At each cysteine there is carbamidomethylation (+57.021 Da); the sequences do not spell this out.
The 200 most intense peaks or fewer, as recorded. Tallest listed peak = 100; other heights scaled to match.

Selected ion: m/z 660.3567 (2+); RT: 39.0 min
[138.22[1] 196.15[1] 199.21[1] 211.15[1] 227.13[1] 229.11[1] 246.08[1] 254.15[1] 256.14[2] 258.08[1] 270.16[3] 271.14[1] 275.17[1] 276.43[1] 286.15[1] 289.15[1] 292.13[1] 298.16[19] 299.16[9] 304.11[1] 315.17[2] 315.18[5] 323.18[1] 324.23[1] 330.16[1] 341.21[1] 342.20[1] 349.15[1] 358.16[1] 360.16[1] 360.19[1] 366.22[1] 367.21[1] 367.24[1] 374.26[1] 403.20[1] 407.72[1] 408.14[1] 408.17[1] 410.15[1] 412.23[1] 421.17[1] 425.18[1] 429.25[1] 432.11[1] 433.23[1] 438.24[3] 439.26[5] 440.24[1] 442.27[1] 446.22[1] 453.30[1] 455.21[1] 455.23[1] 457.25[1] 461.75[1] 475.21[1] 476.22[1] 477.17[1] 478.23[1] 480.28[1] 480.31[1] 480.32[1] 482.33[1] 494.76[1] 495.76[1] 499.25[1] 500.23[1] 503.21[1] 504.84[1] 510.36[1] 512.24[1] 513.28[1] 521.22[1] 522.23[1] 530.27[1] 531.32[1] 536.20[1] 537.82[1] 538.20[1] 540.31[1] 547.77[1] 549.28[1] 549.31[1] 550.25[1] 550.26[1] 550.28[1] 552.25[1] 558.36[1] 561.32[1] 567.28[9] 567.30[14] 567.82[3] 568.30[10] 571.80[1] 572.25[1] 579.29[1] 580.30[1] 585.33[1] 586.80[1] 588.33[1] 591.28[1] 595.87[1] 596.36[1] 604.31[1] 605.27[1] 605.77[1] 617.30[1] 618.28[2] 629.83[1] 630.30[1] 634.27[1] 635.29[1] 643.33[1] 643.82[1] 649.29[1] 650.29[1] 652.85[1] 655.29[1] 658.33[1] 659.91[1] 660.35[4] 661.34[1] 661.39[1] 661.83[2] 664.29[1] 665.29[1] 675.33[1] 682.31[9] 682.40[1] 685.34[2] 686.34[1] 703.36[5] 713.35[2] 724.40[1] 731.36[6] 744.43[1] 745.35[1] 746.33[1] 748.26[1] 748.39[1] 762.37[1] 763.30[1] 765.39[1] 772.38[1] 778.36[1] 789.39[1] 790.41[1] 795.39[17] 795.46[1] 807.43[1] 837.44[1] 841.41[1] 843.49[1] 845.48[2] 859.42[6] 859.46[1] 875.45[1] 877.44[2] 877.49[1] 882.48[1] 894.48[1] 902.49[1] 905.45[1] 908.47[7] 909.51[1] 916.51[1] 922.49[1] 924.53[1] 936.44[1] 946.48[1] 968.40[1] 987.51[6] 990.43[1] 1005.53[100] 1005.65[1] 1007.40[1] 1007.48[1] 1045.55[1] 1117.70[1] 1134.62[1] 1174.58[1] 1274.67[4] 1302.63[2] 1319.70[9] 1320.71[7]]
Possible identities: {"WKPILDEYQK": "very high, 99%"}
Formula: C63H94N14O17
Calculated mass: 1318.6921 Da
Error: +5.1 ppm
Explained intensity: 61%
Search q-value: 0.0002
Stretches of unproven order: W1-K2, Q9-K10
Matched peaks: 1005.53 is y8, 298.16 is b2-17, 795.39 is y6, 568.30 is internal-PILDE, 1319.70 is parent, 567.28 is y4, 682.31 is y5, 908.47 is y7, 1320.71 is parent isotope, 731.36 is internal-PILDEY, 987.51 is y8-18, 439.26 is internal-PILD, 315.18 is b2, 660.35 is parent^2+, 438.24 is y3, 211.15 is internal-PI, 882.48 is b7, 536.20 is internal-DEYQ, 324.23 is internal-PIL, 408.14 is internal-DEY, 1045.55 is b8, 275.17 is y2, 342.20 is internal-ILD, 778.36 is y6-17, 412.23 is b3, 550.25 is y4-17, 292.13 is internal-YQ, 664.29 is y5-18, 433.23 is b7-17^2+

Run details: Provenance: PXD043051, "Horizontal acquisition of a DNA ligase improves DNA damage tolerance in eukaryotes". Species of origin: Adineta vaga. Enzymatic digestion was performed using trypsin. The experiment used timsTOF Pro as its mass spectrometer.